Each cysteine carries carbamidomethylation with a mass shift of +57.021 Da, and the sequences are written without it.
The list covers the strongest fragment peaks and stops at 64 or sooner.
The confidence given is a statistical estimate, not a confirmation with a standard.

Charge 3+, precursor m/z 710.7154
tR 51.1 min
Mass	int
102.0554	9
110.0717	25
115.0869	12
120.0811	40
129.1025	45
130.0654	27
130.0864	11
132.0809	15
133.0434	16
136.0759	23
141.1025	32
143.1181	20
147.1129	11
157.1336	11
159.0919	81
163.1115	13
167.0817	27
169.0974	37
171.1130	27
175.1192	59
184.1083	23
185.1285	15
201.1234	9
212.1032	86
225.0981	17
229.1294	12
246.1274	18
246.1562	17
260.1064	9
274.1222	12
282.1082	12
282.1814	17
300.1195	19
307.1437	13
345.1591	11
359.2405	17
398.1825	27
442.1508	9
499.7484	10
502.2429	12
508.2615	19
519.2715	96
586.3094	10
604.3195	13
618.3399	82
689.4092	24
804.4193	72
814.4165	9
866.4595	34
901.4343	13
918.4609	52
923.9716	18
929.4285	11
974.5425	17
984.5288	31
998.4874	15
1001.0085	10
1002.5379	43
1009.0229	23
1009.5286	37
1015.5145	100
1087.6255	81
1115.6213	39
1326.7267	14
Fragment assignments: y1 at 175.1192, y2 at 246.1562, y3 at 359.2405, y4 at 519.2715, y5 at 618.3399, y6 at 804.4193, y7 at 918.4609, y8 at 1015.5145, y8^2 at 508.2615, y15^2 at 866.4595, y16^2 at 923.9716, y18^2 at 1009.0229, b2 at 171.1130, b10 at 1002.5379, b11 at 1115.6213, b13 at 1326.7267, y2-17 at 229.1294, y4-17 at 502.2429, y7-17 at 901.4343, y8-17 at 998.4874, y8-17^2 at 499.7484, b10-18 at 984.5288, a2 at 143.1181, a10 at 974.5425, a11 at 1087.6255, LA-28 internal at 157.1336, PN-28 internal at 184.1083, LA internal at 185.1285, SL internal at 201.1234, PN internal at 212.1032, CL-28 internal at 246.1274, VC internal at 260.1064, CL internal at 274.1222, CLA internal at 345.1591, PNW internal at 398.1825, imm(F) at 120.0811, imm(C(cam)) at 133.0434, imm(W) at 159.0919, y18^2 13C at 1009.5286
Candidates:
* LGLDGFRGVSLPNWVCLAR (prob. 0.99)
PTMs: only the fixed ones
Chemical formula: C96H152N28O25S
Calculated monoisotopic mass: 2129.1204 Da
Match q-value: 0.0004
Residues whose order the peaks leave open: G5-S10

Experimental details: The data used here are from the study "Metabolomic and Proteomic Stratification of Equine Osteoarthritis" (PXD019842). Taxon: Equus caballus. Digested with trypsin. Instrument used: Q Exactive.